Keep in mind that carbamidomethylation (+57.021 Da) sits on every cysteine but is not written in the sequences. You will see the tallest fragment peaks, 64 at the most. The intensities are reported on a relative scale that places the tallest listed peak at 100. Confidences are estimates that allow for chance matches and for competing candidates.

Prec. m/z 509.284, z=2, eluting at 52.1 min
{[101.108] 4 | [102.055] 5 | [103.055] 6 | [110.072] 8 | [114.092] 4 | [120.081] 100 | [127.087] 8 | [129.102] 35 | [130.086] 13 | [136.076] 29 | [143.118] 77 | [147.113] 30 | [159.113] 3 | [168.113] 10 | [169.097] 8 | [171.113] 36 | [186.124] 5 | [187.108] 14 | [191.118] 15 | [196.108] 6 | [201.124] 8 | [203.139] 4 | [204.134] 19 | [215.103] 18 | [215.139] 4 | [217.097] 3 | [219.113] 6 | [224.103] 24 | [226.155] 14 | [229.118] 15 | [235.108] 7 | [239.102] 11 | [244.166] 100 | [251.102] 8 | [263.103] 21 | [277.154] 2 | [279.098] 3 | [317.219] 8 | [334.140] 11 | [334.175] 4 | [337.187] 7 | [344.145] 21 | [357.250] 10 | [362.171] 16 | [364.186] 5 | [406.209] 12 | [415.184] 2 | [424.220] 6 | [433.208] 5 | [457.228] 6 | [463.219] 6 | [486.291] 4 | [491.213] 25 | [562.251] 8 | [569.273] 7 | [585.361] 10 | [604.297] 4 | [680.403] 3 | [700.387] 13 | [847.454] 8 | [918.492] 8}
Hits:
1) VAFDVEIPK, 99%
Modified residues: none; Molecular formula: C48H76N10O14; Matched intensity: 73%; Protein match: Inter-alpha-trypsin inhibitor heavy chain H1 (ITIH1, A0A9L0S1S1); Observed mass: 1016.553 Da; Specificity: one end was not made by the enzyme
Fragment matches:
| m/z | ion |
|---|---|
| 147.113 | y1 +K |
| 244.166 | y2 +P |
| 357.250 | y3 +I |
| 486.291 | y4 +E |
| 585.361 | y5 +V |
| 700.387 | y6 +D |
| 847.454 | y7 +F |
| 918.492 | y8 +A |
| 171.113 | b2 +VA |
| 433.208 | b4 +FD |
| 129.102 | y1-18 |
| 130.086 | y1-17 |
| 226.155 | y2-18 |
| 143.118 | a2 |
| 187.108 | internal-DV-28 |
| 191.118 | internal-AF-28 |
| 201.124 | internal-VE-28 |
| 215.103 | internal-DV |
| 219.113 | internal-AF |
| 229.118 | internal-VE |
| 235.108 | internal-FD-28 |
| 263.103 | internal-FD |
| 334.140 | internal-AFD |
| 344.145 | internal-DVE |
| 362.171 | internal-FDV |
| 457.228 | internal-DVEI |
| 491.213 | internal-FDVE |
| 101.108 | imm(K) |
| 102.055 | imm(E) |
| 120.081 | imm(F) |

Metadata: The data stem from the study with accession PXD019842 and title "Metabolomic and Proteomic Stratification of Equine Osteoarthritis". The sample was prepared from Equus caballus. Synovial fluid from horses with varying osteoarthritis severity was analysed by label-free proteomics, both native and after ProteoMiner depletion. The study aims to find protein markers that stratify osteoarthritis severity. Recorded for this sample: material: synovial fluid; extract: ProteoMiner depleted. Cleavage enzyme: trypsin. Source instrument: Q Exactive.